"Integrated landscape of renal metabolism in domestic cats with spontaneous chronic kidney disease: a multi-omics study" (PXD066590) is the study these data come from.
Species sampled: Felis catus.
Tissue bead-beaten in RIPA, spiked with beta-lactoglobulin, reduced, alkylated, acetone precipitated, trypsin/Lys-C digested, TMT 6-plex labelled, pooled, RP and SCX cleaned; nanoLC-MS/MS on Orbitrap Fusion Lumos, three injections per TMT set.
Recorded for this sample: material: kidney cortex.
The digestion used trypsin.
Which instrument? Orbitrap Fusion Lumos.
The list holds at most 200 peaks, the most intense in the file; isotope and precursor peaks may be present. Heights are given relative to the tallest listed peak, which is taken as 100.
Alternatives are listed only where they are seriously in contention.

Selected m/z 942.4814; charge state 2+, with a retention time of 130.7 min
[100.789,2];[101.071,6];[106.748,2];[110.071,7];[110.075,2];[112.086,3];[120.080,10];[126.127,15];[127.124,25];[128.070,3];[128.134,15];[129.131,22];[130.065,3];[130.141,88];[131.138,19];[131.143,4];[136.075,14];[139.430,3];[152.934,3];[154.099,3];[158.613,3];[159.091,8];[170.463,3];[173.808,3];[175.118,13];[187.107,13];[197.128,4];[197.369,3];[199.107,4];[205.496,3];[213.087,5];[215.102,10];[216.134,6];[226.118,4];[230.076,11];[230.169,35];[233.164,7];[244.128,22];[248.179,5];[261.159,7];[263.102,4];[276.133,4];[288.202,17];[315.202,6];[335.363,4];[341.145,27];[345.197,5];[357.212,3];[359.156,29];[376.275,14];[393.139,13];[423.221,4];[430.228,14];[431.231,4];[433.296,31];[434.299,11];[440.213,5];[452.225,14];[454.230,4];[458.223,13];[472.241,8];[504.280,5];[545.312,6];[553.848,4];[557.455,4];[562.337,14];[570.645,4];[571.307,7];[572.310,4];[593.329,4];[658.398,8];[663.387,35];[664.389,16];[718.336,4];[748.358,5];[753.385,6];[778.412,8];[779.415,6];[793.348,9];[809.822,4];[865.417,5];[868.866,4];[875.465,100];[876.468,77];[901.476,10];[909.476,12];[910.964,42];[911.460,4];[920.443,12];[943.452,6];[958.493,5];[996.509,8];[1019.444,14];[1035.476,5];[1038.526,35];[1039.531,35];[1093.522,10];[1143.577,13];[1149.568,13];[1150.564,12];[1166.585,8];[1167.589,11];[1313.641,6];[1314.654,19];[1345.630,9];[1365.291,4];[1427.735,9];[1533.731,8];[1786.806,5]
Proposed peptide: DVSGVLFQYPDTEGK(tmt)
Certainty: firm, 99%
Calculated mass: 1882.9515 Da; Mass error: -1.8 ppm; Cleavages seen: 12 of 14; Neutral mass: 1882.948 Da
Explained peaks: 101.071 (immonium Q), 120.080 (immonium F), 126.127 (reporter ion), 127.124 (reporter ion), 128.134 (reporter ion), 129.131 (reporter ion), 130.141 (reporter ion), 131.138 (reporter ion), 131.143 (reporter ion), 136.075 (immonium Y), 187.107 (a2), 213.087 (internal-PD), 215.102 (b2), 226.118 (internal-VSG-H2O), 230.169 (tag ion), 233.164 (internal-LF-CO), 244.128 (internal-VSG), 261.159 (internal-LF), 276.133 (internal-FQ), 341.145 (b4-H2O), 357.212 (internal-SGVL), 359.156 (b4), 376.275 (y1), 430.228 (a5), 431.231 (a5 iso1), 433.296 (y2), 434.299 (y2 iso1), 440.213 (b5-H2O), 458.223 (b5), 545.312 (y3-NH3), 562.337 (y3), 571.307 (b6), 572.310 (b6 iso1), 663.387 (y4), 664.389 (y4 iso1), 778.412 (y5), 779.415 (y5 iso1), 875.465 (y6), 876.468 (y6 iso1), 1038.526 (y7), 1039.531 (y7 iso1), 1149.568 (y8-NH3), 1150.564 (y8-NH3 iso1), 1166.585 (y8), 1167.589 (y8 iso1)